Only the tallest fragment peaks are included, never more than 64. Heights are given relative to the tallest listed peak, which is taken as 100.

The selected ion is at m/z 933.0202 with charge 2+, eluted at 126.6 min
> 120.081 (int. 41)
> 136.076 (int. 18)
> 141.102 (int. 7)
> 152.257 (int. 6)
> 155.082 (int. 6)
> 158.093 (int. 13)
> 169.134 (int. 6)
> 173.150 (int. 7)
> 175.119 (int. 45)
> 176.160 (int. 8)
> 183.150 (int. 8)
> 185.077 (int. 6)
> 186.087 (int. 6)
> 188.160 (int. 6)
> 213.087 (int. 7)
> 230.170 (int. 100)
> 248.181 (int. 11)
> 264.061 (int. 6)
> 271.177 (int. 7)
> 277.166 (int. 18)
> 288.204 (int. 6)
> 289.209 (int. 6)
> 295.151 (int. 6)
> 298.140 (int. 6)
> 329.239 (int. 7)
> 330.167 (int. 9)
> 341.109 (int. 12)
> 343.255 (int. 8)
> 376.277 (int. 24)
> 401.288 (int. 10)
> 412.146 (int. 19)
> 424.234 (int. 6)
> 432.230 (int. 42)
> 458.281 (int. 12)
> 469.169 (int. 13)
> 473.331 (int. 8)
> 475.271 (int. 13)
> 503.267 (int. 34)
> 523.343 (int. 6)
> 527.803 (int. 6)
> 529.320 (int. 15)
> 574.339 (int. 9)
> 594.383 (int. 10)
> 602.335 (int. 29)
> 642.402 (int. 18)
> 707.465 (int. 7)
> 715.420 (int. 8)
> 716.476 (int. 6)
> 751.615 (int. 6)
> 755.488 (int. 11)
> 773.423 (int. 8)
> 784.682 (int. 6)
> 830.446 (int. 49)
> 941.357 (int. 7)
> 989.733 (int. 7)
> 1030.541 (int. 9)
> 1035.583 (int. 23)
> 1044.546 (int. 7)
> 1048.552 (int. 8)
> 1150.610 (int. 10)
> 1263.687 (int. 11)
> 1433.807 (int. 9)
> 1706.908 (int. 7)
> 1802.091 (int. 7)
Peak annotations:
m/z 175.12: y1
m/z 288.20: y2
m/z 401.29: y3
m/z 1035.58: y9
m/z 1150.61: y10
m/z 1263.69: y11
m/z 1433.81: y13
m/z 432.23: b2
m/z 503.27: b3
m/z 602.34: b4
m/z 715.42: b5
m/z 830.45: b6
m/z 1048.55: b8
m/z 158.09: y1-NH3
m/z 271.18: y2-NH3
m/z 1030.54: b8-H2O
m/z 289.21: a1
m/z 475.27: a3
m/z 574.34: a4
m/z 330.17: internal-SEI
m/z 120.08: imm(F)
m/z 230.17: cleaved tag
Assignment: (+229.16)-SDAVLDFATVSEILR
Conf.: very high
PTMs: a TMT 6/10/11-plex tag on the N-terminus; Chemical formula: C80[13C]4H138N19[15N]O27; Precursor error: +6.1 ppm; Matched intensity: 56%; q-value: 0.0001; Protein: Metal transporter CNNM1 (Cnnm1, Q0GA42); Residues: 444-458

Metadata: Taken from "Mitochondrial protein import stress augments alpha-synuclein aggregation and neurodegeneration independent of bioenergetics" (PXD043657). The sample comes from Mus musculus. Enzymatic digestion was performed using trypsin. Note that the instrument was Orbitrap Fusion Lumos.